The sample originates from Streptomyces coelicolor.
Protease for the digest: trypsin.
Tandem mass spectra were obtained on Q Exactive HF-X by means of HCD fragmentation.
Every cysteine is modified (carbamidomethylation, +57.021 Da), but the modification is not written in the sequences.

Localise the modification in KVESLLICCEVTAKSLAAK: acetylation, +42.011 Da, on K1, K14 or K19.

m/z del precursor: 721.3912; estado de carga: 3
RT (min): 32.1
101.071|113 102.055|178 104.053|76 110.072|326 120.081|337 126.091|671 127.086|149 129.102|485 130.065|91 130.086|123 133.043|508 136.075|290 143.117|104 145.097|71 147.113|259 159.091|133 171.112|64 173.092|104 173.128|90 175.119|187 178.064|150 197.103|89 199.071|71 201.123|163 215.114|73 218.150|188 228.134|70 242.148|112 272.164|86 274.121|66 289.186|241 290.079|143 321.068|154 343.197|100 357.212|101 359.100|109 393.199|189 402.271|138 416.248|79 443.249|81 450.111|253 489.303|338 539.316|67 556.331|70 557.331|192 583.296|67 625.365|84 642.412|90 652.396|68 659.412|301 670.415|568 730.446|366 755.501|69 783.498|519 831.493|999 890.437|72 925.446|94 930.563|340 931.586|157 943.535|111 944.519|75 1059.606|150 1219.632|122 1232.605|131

Placement on K14 fits y1 at 147.113, y3 at 289.186 and y5 at 489.303; placement on K19 does not. What is seen for y7 at 730.446, b7 at 783.498 and y8 at 831.493 fits K14 and does not fit K1. Result: site K14, KVESLLICCEVTAK[+42.0106]SLAAK.

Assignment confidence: firm
Marked peaks: y1 (147.113); y2 (218.150); y3 (289.186); y3^2 (145.097); y4 (402.271); y5 (489.303); y6 (659.412); y7 (730.446); y8 (831.493); y8^2 (416.248); y9 (930.563); y10 (1059.606); y11 (1219.632); b3 (357.212); b5 (557.331); b6 (670.415); b7 (783.498); b8 (943.535); b10 (1232.605); y1-18 (129.102); y1-17 (130.086); y2-17 (201.123); y3-17 (272.164); b5-18 (539.316); b6-18 (652.396); a7 (755.501); int TA (173.092); int AK[+42.0106] (242.148); int IC (274.121); int CE (290.079); int CC (321.068); int TAK[+42.0106] (343.197); int ESLL (443.249); int CCE (450.111); immonium E (102.055); immonium K(ac)-17 (126.091); immonium C(cam) (133.043); immonium K(ac) (143.117)